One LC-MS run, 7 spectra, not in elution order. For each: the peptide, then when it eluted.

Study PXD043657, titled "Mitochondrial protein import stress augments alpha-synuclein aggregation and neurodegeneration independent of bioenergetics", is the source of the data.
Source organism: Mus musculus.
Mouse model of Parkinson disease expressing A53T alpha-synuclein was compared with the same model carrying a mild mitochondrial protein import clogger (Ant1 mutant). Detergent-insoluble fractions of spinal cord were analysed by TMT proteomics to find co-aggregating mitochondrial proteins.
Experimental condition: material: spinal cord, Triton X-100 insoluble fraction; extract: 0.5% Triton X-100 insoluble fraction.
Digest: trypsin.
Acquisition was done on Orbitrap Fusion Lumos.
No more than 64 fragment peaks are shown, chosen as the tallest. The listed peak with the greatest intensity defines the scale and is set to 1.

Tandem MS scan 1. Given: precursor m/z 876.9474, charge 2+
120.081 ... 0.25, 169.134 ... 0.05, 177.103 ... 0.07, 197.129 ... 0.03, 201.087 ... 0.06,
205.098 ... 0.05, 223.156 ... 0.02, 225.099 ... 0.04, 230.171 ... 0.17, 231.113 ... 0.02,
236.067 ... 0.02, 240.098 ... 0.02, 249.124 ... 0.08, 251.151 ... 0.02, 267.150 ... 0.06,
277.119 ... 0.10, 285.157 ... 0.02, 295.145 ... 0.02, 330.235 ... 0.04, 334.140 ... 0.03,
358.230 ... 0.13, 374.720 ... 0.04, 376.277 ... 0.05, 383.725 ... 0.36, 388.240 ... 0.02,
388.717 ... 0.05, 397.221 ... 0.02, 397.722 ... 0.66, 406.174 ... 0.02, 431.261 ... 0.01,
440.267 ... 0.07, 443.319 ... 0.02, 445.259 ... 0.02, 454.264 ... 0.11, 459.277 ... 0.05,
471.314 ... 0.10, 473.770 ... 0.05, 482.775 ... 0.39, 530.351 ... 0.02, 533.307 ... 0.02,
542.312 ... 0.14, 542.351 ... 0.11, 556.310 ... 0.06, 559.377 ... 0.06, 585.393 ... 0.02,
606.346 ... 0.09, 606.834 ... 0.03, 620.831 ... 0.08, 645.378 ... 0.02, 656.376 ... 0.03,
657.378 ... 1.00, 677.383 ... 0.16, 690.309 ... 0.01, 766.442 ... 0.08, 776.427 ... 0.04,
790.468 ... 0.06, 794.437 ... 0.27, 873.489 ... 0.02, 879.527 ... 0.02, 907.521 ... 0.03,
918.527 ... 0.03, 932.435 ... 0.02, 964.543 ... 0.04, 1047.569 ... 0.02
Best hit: [+229.1629]-QLADHLGFEFFEA
Assignment confidence: 99%
Lower-ranked matches: none found
Fragment annotation:
120.081 ... 0.25 imm. F, 169.134 ... 0.05 n/a, 177.103 ... 0.07 GF-CO internal, 197.129 ... 0.03 n/a, 201.087 ... 0.06 y2-H2O,
205.098 ... 0.05 GF internal, 223.156 ... 0.02 HL-CO internal, 225.099 ... 0.04 n/a, 230.171 ... 0.17 intact tag, 231.113 ... 0.02 n/a,
236.067 ... 0.02 n/a, 240.098 ... 0.02 n/a, 249.124 ... 0.08 FE-CO internal, 251.151 ... 0.02 HL internal, 267.150 ... 0.06 FF-CO internal,
277.119 ... 0.10 FE internal, 285.157 ... 0.02 n/a, 295.145 ... 0.02 FF internal, 330.235 ... 0.04 a1, 334.140 ... 0.03 GFE internal,
358.230 ... 0.13 b1, 374.720 ... 0.04 n/a, 376.277 ... 0.05 n/a, 383.725 ... 0.36 n/a, 388.240 ... 0.02 n/a,
388.717 ... 0.05 n/a, 397.221 ... 0.02 n/a, 397.722 ... 0.66 n/a, 406.174 ... 0.02 n/a, 431.261 ... 0.01 n/a,
440.267 ... 0.07 n/a, 443.319 ... 0.02 a2, 445.259 ... 0.02 b6-H2O++, 454.264 ... 0.11 b6++, 459.277 ... 0.05 n/a,
471.314 ... 0.10 b2, 473.770 ... 0.05 b7-H2O++, 482.775 ... 0.39 b7++, 530.351 ... 0.02 n/a, 533.307 ... 0.02 n/a,
542.312 ... 0.14 n/a, 542.351 ... 0.11 b3, 556.310 ... 0.06 b8++, 559.377 ... 0.06 n/a, 585.393 ... 0.02 n/a,
606.346 ... 0.09 n/a, 606.834 ... 0.03 n/a, 620.831 ... 0.08 b9++, 645.378 ... 0.02 n/a, 656.376 ... 0.03 n/a,
657.378 ... 1.00 b4, 677.383 ... 0.16 n/a, 690.309 ... 0.01 n/a, 766.442 ... 0.08 a5, 776.427 ... 0.04 b5-H2O,
790.468 ... 0.06 n/a, 794.437 ... 0.27 b5, 873.489 ... 0.02 n/a, 879.527 ... 0.02 a6, 907.521 ... 0.03 b6,
918.527 ... 0.03 n/a, 932.435 ... 0.02 n/a, 964.543 ... 0.04 b7, 1047.569 ... 0.02 n/a
Eluted at 118.3 min

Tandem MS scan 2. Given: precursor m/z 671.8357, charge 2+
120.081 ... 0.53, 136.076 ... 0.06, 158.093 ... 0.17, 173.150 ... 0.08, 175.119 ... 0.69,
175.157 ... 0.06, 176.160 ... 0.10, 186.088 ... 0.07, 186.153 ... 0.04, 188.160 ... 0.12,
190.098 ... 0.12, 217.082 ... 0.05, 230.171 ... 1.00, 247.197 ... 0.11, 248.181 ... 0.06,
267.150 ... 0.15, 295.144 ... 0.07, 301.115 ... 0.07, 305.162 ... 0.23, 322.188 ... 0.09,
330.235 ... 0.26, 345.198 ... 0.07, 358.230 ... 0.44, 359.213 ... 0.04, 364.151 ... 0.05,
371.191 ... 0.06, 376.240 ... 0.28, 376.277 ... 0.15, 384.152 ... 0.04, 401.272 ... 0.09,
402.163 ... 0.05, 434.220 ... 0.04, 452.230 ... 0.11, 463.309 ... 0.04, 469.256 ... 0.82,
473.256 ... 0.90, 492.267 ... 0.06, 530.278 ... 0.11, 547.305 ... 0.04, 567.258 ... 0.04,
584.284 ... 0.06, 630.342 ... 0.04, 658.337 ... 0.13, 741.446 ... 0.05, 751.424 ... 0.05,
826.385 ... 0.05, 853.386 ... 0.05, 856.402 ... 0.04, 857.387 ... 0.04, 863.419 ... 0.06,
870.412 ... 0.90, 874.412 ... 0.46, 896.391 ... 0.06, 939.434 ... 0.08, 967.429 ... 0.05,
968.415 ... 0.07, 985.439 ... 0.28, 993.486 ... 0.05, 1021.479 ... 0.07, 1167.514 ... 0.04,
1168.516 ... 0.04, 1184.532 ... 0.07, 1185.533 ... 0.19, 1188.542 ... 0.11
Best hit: [+229.1629]-QN[+0.9840]GQTDFFR
Assignment confidence: 99%
Lower-ranked matches: none found
Fragment annotation:
120.081 ... 0.53 imm. F, 136.076 ... 0.06 n/a, 158.093 ... 0.17 y1-NH3, 173.150 ... 0.08 n/a, 175.119 ... 0.69 y1,
175.157 ... 0.06 n/a, 176.160 ... 0.10 n/a, 186.088 ... 0.07 GQ internal, 186.153 ... 0.04 n/a, 188.160 ... 0.12 n/a,
190.098 ... 0.12 n/a, 217.082 ... 0.05 TD internal, 230.171 ... 1.00 intact tag, 247.197 ... 0.11 n/a, 248.181 ... 0.06 n/a,
267.150 ... 0.15 FF-CO internal, 295.144 ... 0.07 FF internal, 301.115 ... 0.07 N[+0.9840]GQ internal, 305.162 ... 0.23 y2-NH3, 322.188 ... 0.09 y2,
330.235 ... 0.26 a1, 345.198 ... 0.07 n/a, 358.230 ... 0.44 b1, 359.213 ... 0.04 n/a, 364.151 ... 0.05 TDF internal,
371.191 ... 0.06 n/a, 376.240 ... 0.28 n/a, 376.277 ... 0.15 n/a, 384.152 ... 0.04 n/a, 401.272 ... 0.09 n/a,
402.163 ... 0.05 N[+0.9840]GQT internal, 434.220 ... 0.04 n/a, 452.230 ... 0.11 y3-NH3, 463.309 ... 0.04 n/a, 469.256 ... 0.82 y3,
473.256 ... 0.90 b2, 492.267 ... 0.06 n/a, 530.278 ... 0.11 b3, 547.305 ... 0.04 n/a, 567.258 ... 0.04 y4-NH3,
584.284 ... 0.06 y4, 630.342 ... 0.04 a4, 658.337 ... 0.13 b4, 741.446 ... 0.05 n/a, 751.424 ... 0.05 n/a,
826.385 ... 0.05 n/a, 853.386 ... 0.05 y7-NH3, 856.402 ... 0.04 b6-H2O, 857.387 ... 0.04 b6-NH3, 863.419 ... 0.06 n/a,
870.412 ... 0.90 y7, 874.412 ... 0.46 b6, 896.391 ... 0.06 n/a, 939.434 ... 0.08 n/a, 967.429 ... 0.05 y8-H2O,
968.415 ... 0.07 y8-NH3, 985.439 ... 0.28 y8, 993.486 ... 0.05 a7, 1021.479 ... 0.07 b7, 1167.514 ... 0.04 n/a,
1168.516 ... 0.04 n/a, 1184.532 ... 0.07 n/a, 1185.533 ... 0.19 n/a, 1188.542 ... 0.11 n/a
Eluted at 65.8 min

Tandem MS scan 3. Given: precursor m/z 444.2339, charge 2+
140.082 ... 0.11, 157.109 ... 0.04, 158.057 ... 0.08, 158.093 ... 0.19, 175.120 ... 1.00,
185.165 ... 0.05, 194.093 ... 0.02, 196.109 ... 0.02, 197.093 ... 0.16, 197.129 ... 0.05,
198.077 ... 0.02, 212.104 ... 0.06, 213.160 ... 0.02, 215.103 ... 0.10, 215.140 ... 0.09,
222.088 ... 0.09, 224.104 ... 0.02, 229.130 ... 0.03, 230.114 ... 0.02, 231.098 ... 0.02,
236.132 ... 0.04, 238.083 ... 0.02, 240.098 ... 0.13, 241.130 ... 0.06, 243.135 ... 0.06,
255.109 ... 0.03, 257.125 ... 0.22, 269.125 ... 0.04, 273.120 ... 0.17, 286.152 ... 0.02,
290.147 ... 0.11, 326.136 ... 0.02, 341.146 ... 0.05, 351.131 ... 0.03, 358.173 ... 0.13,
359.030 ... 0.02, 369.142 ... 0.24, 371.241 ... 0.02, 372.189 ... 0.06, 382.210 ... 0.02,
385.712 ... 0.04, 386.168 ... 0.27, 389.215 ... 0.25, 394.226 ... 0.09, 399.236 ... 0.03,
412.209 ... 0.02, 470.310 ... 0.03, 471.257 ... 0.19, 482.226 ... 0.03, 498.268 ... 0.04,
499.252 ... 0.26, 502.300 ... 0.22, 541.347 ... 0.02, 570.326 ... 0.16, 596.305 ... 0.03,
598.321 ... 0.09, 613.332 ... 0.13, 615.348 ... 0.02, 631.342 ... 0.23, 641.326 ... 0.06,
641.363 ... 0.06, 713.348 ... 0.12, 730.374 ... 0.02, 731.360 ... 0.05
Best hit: EANAIVDR
Assignment confidence: 85%
Lower-ranked matches: other - 15%
Fragment annotation:
140.082 ... 0.11 n/a, 157.109 ... 0.04 y1-H2O, 158.057 ... 0.08 n/a, 158.093 ... 0.19 y1-NH3, 175.120 ... 1.00 y1,
185.165 ... 0.05 IV-CO internal, 194.093 ... 0.02 n/a, 196.109 ... 0.02 n/a, 197.093 ... 0.16 n/a, 197.129 ... 0.05 n/a,
198.077 ... 0.02 n/a, 212.104 ... 0.06 n/a, 213.160 ... 0.02 IV internal, 215.103 ... 0.10 VD internal, 215.140 ... 0.09 n/a,
222.088 ... 0.09 n/a, 224.104 ... 0.02 n/a, 229.130 ... 0.03 n/a, 230.114 ... 0.02 n/a, 231.098 ... 0.02 n/a,
236.132 ... 0.04 n/a, 238.083 ... 0.02 n/a, 240.098 ... 0.13 n/a, 241.130 ... 0.06 n/a, 243.135 ... 0.06 n/a,
255.109 ... 0.03 n/a, 257.125 ... 0.22 ANA internal, 269.125 ... 0.04 n/a, 273.120 ... 0.17 y2-NH3, 286.152 ... 0.02 n/a,
290.147 ... 0.11 y2, 326.136 ... 0.02 n/a, 341.146 ... 0.05 n/a, 351.131 ... 0.03 n/a, 358.173 ... 0.13 a4,
359.030 ... 0.02 n/a, 369.142 ... 0.24 b4-NH3, 371.241 ... 0.02 n/a, 372.189 ... 0.06 y3-NH3, 382.210 ... 0.02 n/a,
385.712 ... 0.04 n/a, 386.168 ... 0.27 b4, 389.215 ... 0.25 y3, 394.226 ... 0.09 n/a, 399.236 ... 0.03 n/a,
412.209 ... 0.02 n/a, 470.310 ... 0.03 n/a, 471.257 ... 0.19 a5, 482.226 ... 0.03 b5-NH3, 498.268 ... 0.04 n/a,
499.252 ... 0.26 b5, 502.300 ... 0.22 y4, 541.347 ... 0.02 n/a, 570.326 ... 0.16 a6, 596.305 ... 0.03 n/a,
598.321 ... 0.09 b6, 613.332 ... 0.13 n/a, 615.348 ... 0.02 n/a, 631.342 ... 0.23 n/a, 641.326 ... 0.06 n/a,
641.363 ... 0.06 n/a, 713.348 ... 0.12 b7, 730.374 ... 0.02 n/a, 731.360 ... 0.05 n/a
Eluted at 26.0 min

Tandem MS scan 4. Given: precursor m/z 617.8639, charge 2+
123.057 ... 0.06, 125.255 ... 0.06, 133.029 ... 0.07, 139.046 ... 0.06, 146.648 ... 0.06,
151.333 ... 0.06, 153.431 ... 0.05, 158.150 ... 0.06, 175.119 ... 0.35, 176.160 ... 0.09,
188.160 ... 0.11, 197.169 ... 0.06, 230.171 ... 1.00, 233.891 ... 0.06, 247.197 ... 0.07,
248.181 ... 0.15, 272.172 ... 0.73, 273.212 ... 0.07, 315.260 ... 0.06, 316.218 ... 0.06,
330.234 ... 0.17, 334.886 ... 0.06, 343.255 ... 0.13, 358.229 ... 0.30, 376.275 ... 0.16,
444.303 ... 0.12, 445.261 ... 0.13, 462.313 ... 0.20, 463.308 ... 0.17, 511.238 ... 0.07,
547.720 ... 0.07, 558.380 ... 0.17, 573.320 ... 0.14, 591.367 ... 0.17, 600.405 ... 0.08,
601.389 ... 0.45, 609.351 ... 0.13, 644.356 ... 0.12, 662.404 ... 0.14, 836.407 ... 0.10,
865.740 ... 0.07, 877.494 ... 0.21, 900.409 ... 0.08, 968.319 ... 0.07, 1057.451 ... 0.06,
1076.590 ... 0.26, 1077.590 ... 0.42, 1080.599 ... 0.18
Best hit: [+229.1629]-QSQAQSK[+229.1629]
Assignment confidence: 99%
Lower-ranked matches: none found
Fragment annotation:
123.057 ... 0.06 n/a, 125.255 ... 0.06 n/a, 133.029 ... 0.07 n/a, 139.046 ... 0.06 n/a, 146.648 ... 0.06 n/a,
151.333 ... 0.06 n/a, 153.431 ... 0.05 n/a, 158.150 ... 0.06 n/a, 175.119 ... 0.35 n/a, 176.160 ... 0.09 n/a,
188.160 ... 0.11 n/a, 197.169 ... 0.06 n/a, 230.171 ... 1.00 intact tag, 233.891 ... 0.06 n/a, 247.197 ... 0.07 n/a,
248.181 ... 0.15 n/a, 272.172 ... 0.73 n/a, 273.212 ... 0.07 n/a, 315.260 ... 0.06 n/a, 316.218 ... 0.06 n/a,
330.234 ... 0.17 a1, 334.886 ... 0.06 n/a, 343.255 ... 0.13 n/a, 358.229 ... 0.30 b1, 376.275 ... 0.16 y1,
444.303 ... 0.12 n/a, 445.261 ... 0.13 b2, 462.313 ... 0.20 n/a, 463.308 ... 0.17 y2, 511.238 ... 0.07 n/a,
547.720 ... 0.07 n/a, 558.380 ... 0.17 n/a, 573.320 ... 0.14 b3, 591.367 ... 0.17 y3, 600.405 ... 0.08 n/a,
601.389 ... 0.45 n/a, 609.351 ... 0.13 parent-NH3++, 644.356 ... 0.12 b4, 662.404 ... 0.14 y4, 836.407 ... 0.10 n/a,
865.740 ... 0.07 n/a, 877.494 ... 0.21 y6, 900.409 ... 0.08 n/a, 968.319 ... 0.07 n/a, 1057.451 ... 0.06 n/a,
1076.590 ... 0.26 n/a, 1077.590 ... 0.42 n/a, 1080.599 ... 0.18 n/a
Eluted at 15.7 min

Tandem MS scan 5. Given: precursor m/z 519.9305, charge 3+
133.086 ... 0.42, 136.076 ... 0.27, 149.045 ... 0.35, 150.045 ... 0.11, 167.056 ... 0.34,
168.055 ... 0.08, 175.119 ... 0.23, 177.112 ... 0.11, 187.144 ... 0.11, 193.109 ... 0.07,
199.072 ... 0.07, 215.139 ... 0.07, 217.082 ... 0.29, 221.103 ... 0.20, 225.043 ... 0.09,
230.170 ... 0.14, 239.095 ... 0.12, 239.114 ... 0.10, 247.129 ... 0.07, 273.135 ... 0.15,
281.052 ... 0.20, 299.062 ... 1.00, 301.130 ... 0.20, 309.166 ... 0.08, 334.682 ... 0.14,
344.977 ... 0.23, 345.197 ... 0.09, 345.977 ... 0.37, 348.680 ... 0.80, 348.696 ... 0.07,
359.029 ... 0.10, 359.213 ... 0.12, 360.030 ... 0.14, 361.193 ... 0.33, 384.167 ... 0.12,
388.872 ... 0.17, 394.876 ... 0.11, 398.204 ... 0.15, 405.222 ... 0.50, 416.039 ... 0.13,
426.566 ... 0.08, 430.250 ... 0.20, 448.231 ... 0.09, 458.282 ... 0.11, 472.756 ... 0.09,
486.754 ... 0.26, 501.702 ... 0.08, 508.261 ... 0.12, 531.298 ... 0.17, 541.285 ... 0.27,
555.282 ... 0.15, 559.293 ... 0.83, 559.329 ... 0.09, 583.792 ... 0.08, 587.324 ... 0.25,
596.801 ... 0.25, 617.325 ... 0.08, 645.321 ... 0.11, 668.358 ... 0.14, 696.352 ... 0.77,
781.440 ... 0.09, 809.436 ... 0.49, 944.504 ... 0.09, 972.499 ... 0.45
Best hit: [+229.1629]-EAEHLYHTLES
Assignment confidence: 98%
Lower-ranked matches: none found
Fragment annotation:
133.086 ... 0.42 n/a, 136.076 ... 0.27 imm. Y, 149.045 ... 0.35 n/a, 150.045 ... 0.11 n/a, 167.056 ... 0.34 n/a,
168.055 ... 0.08 n/a, 175.119 ... 0.23 n/a, 177.112 ... 0.11 n/a, 187.144 ... 0.11 TL-CO internal, 193.109 ... 0.07 n/a,
199.072 ... 0.07 n/a, 215.139 ... 0.07 TL internal, 217.082 ... 0.29 y2-H2O, 221.103 ... 0.20 HT-H2O internal, 225.043 ... 0.09 n/a,
230.170 ... 0.14 intact tag, 239.095 ... 0.12 n/a, 239.114 ... 0.10 HT internal, 247.129 ... 0.07 n/a, 273.135 ... 0.15 YH-CO internal,
281.052 ... 0.20 n/a, 299.062 ... 1.00 n/a, 301.130 ... 0.20 YH internal, 309.166 ... 0.08 n/a, 334.682 ... 0.14 n/a,
344.977 ... 0.23 n/a, 345.197 ... 0.09 n/a, 345.977 ... 0.37 n/a, 348.680 ... 0.80 b4++, 348.696 ... 0.07 n/a,
359.029 ... 0.10 n/a, 359.213 ... 0.12 b1, 360.030 ... 0.14 n/a, 361.193 ... 0.33 n/a, 384.167 ... 0.12 n/a,
388.872 ... 0.17 n/a, 394.876 ... 0.11 n/a, 398.204 ... 0.15 n/a, 405.222 ... 0.50 b5++, 416.039 ... 0.13 n/a,
426.566 ... 0.08 n/a, 430.250 ... 0.20 b2, 448.231 ... 0.09 n/a, 458.282 ... 0.11 n/a, 472.756 ... 0.09 n/a,
486.754 ... 0.26 b6++, 501.702 ... 0.08 n/a, 508.261 ... 0.12 n/a, 531.298 ... 0.17 a3, 541.285 ... 0.27 b3-H2O,
555.282 ... 0.15 b7++, 559.293 ... 0.83 b3, 559.329 ... 0.09 n/a, 583.792 ... 0.08 n/a, 587.324 ... 0.25 n/a,
596.801 ... 0.25 b8-H2O++, 617.325 ... 0.08 n/a, 645.321 ... 0.11 n/a, 668.358 ... 0.14 a4, 696.352 ... 0.77 b4,
781.440 ... 0.09 a5, 809.436 ... 0.49 b5, 944.504 ... 0.09 a6, 972.499 ... 0.45 b6
Eluted at 63.6 min

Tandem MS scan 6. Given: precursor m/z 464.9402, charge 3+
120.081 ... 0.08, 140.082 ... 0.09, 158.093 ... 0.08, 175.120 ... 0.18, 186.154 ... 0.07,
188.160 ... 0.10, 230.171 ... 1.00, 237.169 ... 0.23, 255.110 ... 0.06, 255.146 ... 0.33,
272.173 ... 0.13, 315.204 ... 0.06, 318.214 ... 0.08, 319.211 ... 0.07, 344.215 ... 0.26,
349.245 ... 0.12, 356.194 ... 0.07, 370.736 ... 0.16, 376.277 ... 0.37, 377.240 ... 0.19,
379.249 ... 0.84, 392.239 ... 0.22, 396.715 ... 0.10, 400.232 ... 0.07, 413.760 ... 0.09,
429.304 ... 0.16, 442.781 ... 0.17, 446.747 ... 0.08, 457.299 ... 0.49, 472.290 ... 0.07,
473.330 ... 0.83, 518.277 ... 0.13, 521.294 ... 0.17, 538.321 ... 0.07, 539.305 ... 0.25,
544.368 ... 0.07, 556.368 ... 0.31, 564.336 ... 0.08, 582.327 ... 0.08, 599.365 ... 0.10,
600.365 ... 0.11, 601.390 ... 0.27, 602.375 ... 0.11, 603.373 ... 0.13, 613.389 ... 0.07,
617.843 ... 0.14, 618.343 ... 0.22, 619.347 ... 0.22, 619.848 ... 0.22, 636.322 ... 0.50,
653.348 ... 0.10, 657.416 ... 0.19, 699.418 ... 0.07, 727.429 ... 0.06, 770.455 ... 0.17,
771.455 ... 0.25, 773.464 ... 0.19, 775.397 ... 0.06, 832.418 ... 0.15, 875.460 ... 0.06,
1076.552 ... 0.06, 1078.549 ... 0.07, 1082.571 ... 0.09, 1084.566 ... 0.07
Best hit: [+229.1629]-FSGDRGAPK[+229.1629]
Assignment confidence: 99%
Lower-ranked matches: none found
Fragment annotation:
120.081 ... 0.08 imm. F, 140.082 ... 0.09 n/a, 158.093 ... 0.08 n/a, 175.120 ... 0.18 n/a, 186.154 ... 0.07 n/a,
188.160 ... 0.10 n/a, 230.171 ... 1.00 intact tag, 237.169 ... 0.23 y2++, 255.110 ... 0.06 n/a, 255.146 ... 0.33 n/a,
272.173 ... 0.13 n/a, 315.204 ... 0.06 n/a, 318.214 ... 0.08 n/a, 319.211 ... 0.07 n/a, 344.215 ... 0.26 n/a,
349.245 ... 0.12 a1, 356.194 ... 0.07 n/a, 370.736 ... 0.16 y5-NH3++, 376.277 ... 0.37 y1, 377.240 ... 0.19 b1,
379.249 ... 0.84 y5++, 392.239 ... 0.22 n/a, 396.715 ... 0.10 b5++, 400.232 ... 0.07 n/a, 413.760 ... 0.09 n/a,
429.304 ... 0.16 n/a, 442.781 ... 0.17 n/a, 446.747 ... 0.08 n/a, 457.299 ... 0.49 n/a, 472.290 ... 0.07 n/a,
473.330 ... 0.83 y2, 518.277 ... 0.13 n/a, 521.294 ... 0.17 b3, 538.321 ... 0.07 n/a, 539.305 ... 0.25 n/a,
544.368 ... 0.07 y3, 556.368 ... 0.31 n/a, 564.336 ... 0.08 n/a, 582.327 ... 0.08 n/a, 599.365 ... 0.10 n/a,
600.365 ... 0.11 n/a, 601.390 ... 0.27 y4, 602.375 ... 0.11 n/a, 603.373 ... 0.13 n/a, 613.389 ... 0.07 n/a,
617.843 ... 0.14 n/a, 618.343 ... 0.22 n/a, 619.347 ... 0.22 n/a, 619.848 ... 0.22 n/a, 636.322 ... 0.50 b4,
653.348 ... 0.10 n/a, 657.416 ... 0.19 n/a, 699.418 ... 0.07 n/a, 727.429 ... 0.06 n/a, 770.455 ... 0.17 n/a,
771.455 ... 0.25 n/a, 773.464 ... 0.19 n/a, 775.397 ... 0.06 b5-NH3, 832.418 ... 0.15 b6-NH3, 875.460 ... 0.06 n/a,
1076.552 ... 0.06 n/a, 1078.549 ... 0.07 n/a, 1082.571 ... 0.09 n/a, 1084.566 ... 0.07 n/a
Eluted at 40.4 min

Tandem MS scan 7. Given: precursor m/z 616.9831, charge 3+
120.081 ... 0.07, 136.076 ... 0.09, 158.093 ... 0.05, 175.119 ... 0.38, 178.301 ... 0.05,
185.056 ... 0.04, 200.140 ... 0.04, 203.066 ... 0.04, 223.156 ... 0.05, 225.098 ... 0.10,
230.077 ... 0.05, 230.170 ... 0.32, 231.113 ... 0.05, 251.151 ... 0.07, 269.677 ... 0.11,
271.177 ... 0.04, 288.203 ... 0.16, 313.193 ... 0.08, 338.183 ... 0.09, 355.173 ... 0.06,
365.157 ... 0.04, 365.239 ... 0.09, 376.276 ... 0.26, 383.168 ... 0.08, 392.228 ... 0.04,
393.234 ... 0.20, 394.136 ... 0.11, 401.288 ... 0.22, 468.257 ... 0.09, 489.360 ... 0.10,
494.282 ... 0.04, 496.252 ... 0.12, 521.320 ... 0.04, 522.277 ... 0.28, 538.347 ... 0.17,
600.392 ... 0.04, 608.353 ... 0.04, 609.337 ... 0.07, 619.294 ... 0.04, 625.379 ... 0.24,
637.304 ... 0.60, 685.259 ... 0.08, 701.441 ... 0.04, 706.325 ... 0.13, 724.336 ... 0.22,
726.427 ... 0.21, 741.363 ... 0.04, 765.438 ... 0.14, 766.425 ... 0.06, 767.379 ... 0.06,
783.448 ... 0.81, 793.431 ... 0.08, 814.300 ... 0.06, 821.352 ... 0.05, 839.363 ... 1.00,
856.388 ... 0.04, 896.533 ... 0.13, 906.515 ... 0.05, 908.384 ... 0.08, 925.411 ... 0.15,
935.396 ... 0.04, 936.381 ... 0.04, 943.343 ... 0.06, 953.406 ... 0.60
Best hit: [+229.1629]-YEDSN[+0.9840]NLGTSHLLR
Assignment confidence: 95%
Lower-ranked matches: [+229.1629]-YEDSNN[+0.9840]LGTSHLLR - 5%
These differ only in where the modification sits.
Fragment annotation (first sequence):
120.081 ... 0.07 n/a, 136.076 ... 0.09 imm. Y, 158.093 ... 0.05 y1-NH3, 175.119 ... 0.38 y1, 178.301 ... 0.05 n/a,
185.056 ... 0.04 DS-H2O internal, 200.140 ... 0.04 n/a, 203.066 ... 0.04 DS internal, 223.156 ... 0.05 HL-CO internal, 225.098 ... 0.10 SH internal,
230.077 ... 0.05 N[+0.9840]N internal, 230.170 ... 0.32 intact tag, 231.113 ... 0.05 n/a, 251.151 ... 0.07 HL internal, 269.677 ... 0.11 y4++,
271.177 ... 0.04 y2-NH3, 288.203 ... 0.16 y2, 313.193 ... 0.08 y5++, 338.183 ... 0.09 SHL internal, 355.173 ... 0.06 n/a,
365.157 ... 0.04 n/a, 365.239 ... 0.09 a1, 376.276 ... 0.26 n/a, 383.168 ... 0.08 GTSH internal, 392.228 ... 0.04 y7++,
393.234 ... 0.20 b1, 394.136 ... 0.11 n/a, 401.288 ... 0.22 y3, 468.257 ... 0.09 n/a, 489.360 ... 0.10 n/a,
494.282 ... 0.04 a2, 496.252 ... 0.12 n/a, 521.320 ... 0.04 y4-NH3, 522.277 ... 0.28 b2, 538.347 ... 0.17 y4,
600.392 ... 0.04 n/a, 608.353 ... 0.04 y5-NH3, 609.337 ... 0.07 n/a, 619.294 ... 0.04 b3-H2O, 625.379 ... 0.24 y5,
637.304 ... 0.60 b3, 685.259 ... 0.08 n/a, 701.441 ... 0.04 n/a, 706.325 ... 0.13 b4-H2O, 724.336 ... 0.22 b4,
726.427 ... 0.21 y6, 741.363 ... 0.04 n/a, 765.438 ... 0.14 y7-H2O, 766.425 ... 0.06 y7-NH3, 767.379 ... 0.06 n/a,
783.448 ... 0.81 y7, 793.431 ... 0.08 n/a, 814.300 ... 0.06 n/a, 821.352 ... 0.05 b5-H2O, 839.363 ... 1.00 b5,
856.388 ... 0.04 n/a, 896.533 ... 0.13 y8, 906.515 ... 0.05 n/a, 908.384 ... 0.08 n/a, 925.411 ... 0.15 a6,
935.396 ... 0.04 b6-H2O, 936.381 ... 0.04 b6-NH3, 943.343 ... 0.06 n/a, 953.406 ... 0.60 b6
Eluted at 76.9 min